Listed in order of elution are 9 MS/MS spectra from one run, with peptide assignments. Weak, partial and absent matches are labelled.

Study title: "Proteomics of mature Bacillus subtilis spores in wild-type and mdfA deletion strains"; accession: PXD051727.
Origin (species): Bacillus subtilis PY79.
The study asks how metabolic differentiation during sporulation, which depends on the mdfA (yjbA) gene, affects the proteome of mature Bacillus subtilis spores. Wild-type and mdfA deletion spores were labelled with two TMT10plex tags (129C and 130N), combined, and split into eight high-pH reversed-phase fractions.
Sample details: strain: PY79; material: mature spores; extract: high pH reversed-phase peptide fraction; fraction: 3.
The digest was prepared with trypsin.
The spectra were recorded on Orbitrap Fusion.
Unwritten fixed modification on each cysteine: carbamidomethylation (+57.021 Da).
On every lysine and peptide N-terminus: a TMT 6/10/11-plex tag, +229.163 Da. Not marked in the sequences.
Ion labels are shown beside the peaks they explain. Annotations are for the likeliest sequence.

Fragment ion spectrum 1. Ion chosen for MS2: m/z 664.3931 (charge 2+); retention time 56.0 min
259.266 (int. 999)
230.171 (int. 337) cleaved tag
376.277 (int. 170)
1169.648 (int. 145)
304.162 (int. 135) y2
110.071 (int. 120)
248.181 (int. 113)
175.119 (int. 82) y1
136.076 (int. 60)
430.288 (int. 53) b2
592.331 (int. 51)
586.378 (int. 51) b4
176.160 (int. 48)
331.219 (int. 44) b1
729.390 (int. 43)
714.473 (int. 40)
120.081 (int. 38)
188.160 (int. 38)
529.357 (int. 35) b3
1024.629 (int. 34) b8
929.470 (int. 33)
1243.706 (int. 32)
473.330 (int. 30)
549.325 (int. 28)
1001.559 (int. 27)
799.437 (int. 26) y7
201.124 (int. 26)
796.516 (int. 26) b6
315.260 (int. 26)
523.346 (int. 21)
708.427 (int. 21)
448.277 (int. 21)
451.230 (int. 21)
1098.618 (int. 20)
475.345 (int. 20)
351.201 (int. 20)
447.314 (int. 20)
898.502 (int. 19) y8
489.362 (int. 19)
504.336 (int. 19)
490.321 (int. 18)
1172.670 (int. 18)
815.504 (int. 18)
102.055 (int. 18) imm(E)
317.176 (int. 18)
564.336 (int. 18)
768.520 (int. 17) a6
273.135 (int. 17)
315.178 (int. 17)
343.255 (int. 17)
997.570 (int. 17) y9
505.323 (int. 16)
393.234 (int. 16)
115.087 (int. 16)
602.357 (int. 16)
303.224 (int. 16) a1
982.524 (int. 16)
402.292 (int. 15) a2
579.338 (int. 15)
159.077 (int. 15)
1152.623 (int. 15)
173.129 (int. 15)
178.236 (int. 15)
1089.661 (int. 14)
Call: TVVGPLIN(+0.98)ER
Reliability: 0.99
PTMs: deamidation on N8
Error: +0.5 ppm
Bonds covered: 7 of 9

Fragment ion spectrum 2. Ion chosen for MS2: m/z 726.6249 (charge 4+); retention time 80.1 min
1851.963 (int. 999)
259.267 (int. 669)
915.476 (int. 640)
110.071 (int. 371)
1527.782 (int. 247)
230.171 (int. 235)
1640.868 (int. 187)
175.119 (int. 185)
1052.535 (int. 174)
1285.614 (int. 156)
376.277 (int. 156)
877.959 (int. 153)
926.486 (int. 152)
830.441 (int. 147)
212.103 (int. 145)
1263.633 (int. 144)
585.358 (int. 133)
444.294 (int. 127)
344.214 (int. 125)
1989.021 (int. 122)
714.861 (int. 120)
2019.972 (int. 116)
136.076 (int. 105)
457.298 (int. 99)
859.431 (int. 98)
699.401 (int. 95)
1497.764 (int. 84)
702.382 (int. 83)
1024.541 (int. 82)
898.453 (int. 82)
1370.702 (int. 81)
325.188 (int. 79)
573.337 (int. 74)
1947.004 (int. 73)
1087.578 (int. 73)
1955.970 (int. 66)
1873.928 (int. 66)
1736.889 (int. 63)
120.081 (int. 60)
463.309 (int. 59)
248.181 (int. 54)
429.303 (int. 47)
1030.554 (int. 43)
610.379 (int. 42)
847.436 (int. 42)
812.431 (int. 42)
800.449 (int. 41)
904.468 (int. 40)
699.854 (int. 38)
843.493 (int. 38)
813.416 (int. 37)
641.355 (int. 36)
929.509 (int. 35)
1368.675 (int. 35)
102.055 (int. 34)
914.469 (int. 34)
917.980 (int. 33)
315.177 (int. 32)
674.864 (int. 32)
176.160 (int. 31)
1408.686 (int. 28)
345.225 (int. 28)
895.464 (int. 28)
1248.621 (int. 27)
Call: not identified

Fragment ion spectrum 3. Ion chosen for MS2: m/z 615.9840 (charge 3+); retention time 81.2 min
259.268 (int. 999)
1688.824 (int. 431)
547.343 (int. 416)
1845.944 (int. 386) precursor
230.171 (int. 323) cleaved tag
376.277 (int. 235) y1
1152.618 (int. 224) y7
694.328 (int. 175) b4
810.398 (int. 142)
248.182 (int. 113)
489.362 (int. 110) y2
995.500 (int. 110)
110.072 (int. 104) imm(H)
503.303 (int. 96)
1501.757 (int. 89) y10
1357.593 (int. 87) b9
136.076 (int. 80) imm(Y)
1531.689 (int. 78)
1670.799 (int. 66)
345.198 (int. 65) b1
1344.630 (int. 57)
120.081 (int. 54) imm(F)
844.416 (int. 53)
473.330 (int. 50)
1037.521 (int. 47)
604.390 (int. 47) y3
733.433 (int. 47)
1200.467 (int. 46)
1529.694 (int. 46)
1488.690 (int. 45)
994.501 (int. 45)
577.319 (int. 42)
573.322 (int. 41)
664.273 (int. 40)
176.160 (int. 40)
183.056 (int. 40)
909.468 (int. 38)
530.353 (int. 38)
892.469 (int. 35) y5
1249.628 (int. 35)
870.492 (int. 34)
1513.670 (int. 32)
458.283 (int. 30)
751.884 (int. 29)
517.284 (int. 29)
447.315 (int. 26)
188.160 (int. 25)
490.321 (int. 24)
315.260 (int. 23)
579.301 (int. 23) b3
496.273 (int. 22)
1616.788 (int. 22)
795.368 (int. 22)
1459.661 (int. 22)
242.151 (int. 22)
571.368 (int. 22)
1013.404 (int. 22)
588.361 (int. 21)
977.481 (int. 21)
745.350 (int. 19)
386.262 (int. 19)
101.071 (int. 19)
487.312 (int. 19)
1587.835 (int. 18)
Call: DYADFLHEDLK and a sodium ion in place of a proton (+21.982 Da), position not fixed by the fragments
Reliability: 0.90

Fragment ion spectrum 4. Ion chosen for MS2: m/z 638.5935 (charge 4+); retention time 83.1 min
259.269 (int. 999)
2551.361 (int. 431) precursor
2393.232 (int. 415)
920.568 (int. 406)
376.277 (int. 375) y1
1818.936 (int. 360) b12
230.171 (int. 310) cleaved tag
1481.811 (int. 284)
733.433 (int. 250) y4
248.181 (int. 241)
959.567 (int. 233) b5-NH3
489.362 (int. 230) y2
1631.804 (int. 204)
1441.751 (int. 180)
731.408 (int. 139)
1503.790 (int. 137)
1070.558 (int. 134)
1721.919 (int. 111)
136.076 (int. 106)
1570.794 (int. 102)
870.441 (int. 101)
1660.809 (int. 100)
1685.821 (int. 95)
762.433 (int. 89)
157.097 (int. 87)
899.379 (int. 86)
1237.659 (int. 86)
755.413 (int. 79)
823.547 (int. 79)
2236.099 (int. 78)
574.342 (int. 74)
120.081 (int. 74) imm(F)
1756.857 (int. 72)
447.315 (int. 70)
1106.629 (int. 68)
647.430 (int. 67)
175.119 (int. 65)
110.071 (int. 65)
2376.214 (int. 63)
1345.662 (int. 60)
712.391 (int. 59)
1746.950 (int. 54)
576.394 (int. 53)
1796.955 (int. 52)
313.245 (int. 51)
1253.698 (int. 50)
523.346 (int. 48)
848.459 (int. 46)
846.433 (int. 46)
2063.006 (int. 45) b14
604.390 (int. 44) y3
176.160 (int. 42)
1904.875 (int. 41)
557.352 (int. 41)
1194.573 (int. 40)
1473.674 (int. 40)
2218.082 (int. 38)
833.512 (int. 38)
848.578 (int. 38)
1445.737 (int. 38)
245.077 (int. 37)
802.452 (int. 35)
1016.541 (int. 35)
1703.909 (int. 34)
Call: AFKNGEFIDVTNEDLK with an aluminium ion in place of three protons (+23.958 Da); the site is not settled
Reliability: 0.40

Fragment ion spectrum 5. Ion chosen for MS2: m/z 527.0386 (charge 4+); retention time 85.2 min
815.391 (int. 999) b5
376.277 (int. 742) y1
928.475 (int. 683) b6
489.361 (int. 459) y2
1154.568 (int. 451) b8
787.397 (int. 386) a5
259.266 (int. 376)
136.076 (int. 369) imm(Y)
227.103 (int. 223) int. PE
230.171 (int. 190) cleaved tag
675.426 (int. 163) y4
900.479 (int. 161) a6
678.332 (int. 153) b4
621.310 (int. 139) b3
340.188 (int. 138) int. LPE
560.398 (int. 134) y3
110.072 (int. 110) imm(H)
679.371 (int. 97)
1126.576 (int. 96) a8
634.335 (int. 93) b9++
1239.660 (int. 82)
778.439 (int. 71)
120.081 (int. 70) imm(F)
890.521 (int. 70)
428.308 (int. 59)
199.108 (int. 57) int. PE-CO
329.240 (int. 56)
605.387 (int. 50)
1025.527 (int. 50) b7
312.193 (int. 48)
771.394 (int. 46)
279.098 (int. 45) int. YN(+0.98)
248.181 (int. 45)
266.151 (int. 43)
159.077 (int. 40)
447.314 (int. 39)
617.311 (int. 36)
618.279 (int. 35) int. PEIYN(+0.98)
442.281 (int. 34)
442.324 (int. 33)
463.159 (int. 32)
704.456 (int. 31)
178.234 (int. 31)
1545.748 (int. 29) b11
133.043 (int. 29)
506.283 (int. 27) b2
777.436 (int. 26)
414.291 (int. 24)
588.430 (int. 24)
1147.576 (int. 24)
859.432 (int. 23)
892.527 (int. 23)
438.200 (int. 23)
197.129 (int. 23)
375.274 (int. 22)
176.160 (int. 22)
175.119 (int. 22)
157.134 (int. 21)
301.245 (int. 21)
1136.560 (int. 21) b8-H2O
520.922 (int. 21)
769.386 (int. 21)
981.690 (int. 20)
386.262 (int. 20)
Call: FEDGHLPEIYN(+0.98)AIK
Reliability: 0.99
PTMs: deamidation on N11
Error: +0.3 ppm
Bonds covered: 12 of 13

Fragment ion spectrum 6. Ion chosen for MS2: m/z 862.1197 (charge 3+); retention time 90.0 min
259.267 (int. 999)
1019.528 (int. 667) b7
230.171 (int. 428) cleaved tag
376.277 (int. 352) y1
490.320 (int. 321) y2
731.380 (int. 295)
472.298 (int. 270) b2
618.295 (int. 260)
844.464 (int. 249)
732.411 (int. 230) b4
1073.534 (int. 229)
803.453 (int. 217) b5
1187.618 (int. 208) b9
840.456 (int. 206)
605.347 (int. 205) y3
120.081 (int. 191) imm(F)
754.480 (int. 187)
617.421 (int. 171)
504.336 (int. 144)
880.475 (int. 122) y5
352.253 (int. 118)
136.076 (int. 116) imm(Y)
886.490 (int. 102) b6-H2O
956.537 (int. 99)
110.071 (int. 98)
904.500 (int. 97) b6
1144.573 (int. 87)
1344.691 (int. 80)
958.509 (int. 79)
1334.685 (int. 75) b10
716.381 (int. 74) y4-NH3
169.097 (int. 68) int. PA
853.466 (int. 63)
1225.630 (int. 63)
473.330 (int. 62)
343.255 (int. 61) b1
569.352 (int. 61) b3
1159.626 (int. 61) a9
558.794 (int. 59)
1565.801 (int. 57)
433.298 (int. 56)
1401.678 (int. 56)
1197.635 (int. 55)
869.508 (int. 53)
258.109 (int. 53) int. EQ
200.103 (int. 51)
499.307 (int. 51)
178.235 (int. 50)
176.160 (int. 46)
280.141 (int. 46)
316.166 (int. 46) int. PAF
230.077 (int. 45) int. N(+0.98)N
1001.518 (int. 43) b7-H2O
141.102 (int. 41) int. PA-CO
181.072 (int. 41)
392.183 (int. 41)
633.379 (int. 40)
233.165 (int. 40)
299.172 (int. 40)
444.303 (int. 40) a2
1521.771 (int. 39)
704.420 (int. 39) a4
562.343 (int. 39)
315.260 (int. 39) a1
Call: LEPYATDPAFIEQFQN(+0.98)NK
Reliability: 0.95
PTMs: deamidation on N16
Error: +4.3 ppm
Bonds covered: 13 of 17

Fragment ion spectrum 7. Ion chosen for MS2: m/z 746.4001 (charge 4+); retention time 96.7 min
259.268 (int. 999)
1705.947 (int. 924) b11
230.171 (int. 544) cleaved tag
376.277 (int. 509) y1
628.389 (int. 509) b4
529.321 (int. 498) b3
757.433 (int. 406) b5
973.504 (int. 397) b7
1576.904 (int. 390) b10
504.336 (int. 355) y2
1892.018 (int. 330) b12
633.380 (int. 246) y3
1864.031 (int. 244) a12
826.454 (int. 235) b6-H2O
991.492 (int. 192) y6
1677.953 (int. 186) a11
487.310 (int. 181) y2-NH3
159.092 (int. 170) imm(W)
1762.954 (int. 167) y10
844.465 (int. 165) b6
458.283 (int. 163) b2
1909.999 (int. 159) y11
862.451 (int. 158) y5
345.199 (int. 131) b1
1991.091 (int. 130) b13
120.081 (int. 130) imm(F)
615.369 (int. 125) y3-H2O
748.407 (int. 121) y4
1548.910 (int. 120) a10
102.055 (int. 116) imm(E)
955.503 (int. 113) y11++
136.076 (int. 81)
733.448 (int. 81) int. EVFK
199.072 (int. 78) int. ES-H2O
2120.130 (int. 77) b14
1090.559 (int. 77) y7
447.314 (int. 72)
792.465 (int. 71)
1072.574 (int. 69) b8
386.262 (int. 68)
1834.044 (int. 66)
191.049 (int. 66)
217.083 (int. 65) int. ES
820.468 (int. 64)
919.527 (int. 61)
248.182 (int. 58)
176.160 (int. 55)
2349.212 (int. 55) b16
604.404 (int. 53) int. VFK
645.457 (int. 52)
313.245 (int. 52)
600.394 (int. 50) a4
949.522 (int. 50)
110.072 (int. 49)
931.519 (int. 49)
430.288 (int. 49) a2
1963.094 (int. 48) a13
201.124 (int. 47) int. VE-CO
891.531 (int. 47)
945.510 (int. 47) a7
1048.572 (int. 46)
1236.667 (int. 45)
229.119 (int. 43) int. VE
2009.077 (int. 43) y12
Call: DIAVESEVFKEWVENDEQK at M+1
Reliability: 0.99
PTMs: only the fixed ones
Bonds covered: 18 of 18

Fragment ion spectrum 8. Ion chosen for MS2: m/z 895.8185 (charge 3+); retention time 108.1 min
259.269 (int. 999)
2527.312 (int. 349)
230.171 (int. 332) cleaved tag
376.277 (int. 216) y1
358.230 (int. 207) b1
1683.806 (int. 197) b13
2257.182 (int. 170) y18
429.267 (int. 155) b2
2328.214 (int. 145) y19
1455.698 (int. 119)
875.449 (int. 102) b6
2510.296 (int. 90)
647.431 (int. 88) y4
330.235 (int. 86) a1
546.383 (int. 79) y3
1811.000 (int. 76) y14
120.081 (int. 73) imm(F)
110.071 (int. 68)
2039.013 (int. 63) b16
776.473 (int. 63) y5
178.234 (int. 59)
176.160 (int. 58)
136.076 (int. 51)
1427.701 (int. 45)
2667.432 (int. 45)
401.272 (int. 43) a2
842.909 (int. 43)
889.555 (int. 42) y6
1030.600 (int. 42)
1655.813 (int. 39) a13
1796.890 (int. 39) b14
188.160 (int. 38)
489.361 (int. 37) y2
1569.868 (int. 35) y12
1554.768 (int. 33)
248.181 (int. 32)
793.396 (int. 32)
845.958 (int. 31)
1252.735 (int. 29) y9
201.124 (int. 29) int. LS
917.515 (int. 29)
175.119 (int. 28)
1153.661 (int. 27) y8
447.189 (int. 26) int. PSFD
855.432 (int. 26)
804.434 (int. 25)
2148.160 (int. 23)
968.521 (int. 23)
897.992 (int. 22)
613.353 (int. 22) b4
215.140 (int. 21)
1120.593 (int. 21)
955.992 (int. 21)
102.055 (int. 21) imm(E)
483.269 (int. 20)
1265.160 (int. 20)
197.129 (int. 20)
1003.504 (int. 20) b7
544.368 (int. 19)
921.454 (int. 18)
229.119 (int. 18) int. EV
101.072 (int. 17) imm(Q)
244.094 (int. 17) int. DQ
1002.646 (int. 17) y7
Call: QAPSFDQLSTEVEILETGIK + a sodium ion in place of a proton (+21.982 Da) (site open)
Reliability: 0.90

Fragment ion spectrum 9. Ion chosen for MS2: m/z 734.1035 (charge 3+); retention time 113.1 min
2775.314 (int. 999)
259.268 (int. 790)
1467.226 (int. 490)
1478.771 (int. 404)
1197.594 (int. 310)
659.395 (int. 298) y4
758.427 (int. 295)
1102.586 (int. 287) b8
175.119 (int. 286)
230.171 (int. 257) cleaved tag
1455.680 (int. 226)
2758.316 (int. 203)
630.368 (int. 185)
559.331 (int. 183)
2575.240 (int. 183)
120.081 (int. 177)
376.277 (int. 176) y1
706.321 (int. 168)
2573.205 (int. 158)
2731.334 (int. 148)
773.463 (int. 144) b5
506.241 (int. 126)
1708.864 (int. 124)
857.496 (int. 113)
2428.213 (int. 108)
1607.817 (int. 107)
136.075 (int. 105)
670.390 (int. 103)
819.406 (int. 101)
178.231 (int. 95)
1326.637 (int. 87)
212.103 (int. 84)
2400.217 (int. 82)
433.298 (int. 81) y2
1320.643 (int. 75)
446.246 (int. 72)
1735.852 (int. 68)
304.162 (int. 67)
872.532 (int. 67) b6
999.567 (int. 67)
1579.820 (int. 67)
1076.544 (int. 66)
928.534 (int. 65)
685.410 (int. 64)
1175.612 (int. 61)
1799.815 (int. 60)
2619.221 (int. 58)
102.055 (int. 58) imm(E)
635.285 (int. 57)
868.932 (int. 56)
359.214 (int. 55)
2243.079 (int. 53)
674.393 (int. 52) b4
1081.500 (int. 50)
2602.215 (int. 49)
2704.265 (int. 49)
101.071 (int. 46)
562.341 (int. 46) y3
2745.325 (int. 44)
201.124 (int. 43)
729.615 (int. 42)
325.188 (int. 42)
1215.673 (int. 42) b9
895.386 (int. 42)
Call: TLETVVDDILLVPEGK at M+1
Reliability: 0.90
PTMs: only the fixed ones
Bonds covered: 9 of 15